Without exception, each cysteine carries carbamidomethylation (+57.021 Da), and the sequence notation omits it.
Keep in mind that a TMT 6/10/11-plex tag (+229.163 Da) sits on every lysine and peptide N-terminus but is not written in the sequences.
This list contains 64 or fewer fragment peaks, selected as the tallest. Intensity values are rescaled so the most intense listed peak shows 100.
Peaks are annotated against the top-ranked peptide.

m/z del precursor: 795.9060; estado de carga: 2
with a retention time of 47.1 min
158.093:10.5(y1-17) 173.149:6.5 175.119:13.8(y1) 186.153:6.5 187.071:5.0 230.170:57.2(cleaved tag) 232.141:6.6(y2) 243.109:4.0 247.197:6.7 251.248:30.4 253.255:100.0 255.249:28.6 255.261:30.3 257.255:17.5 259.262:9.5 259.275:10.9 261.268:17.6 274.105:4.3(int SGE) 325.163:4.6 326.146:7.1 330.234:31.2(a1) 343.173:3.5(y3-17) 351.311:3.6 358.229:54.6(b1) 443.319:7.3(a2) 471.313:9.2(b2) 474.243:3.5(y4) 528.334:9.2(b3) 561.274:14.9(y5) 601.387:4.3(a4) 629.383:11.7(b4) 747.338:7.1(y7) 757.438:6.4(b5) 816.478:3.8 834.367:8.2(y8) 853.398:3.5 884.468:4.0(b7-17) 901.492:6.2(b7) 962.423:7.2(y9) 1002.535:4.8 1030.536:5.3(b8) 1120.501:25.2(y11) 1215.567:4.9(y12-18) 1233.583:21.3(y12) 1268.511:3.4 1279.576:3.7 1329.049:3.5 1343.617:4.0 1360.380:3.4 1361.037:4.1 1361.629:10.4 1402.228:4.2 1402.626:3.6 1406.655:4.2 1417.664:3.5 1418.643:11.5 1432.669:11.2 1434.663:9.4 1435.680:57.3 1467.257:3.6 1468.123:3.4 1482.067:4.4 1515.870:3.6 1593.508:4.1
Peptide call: QIGTQSGESNQGR (prob. 0.99)
Modifications: only the fixed ones; Molecular formula: C60[13C]4H108N21[15N]O25; Calculated mass: 1589.7961 Da; Precursor error: +0.9 ppm; Intensity explained: 42%; Cleavages seen: 11 of 12; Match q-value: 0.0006; Taxon: Mytilus galloprovincialis; Neutral mass: 1589.797 Da

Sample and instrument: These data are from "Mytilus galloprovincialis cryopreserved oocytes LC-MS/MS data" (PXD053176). The sample originates from Mytilus galloprovincialis. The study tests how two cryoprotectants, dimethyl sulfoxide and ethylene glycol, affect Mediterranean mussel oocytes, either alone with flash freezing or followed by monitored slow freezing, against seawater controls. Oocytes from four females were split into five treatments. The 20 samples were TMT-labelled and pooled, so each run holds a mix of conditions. The sample: material: oocytes; multiplexed conditions: seawater control, DMSO 1.5 M, ethylene glycol 1.5 M, each cryoprotectant with flash freezing or monitored slow freezing; fraction: 2. The digestion used trypsin. Instrument = LTQ Orbitrap Elite.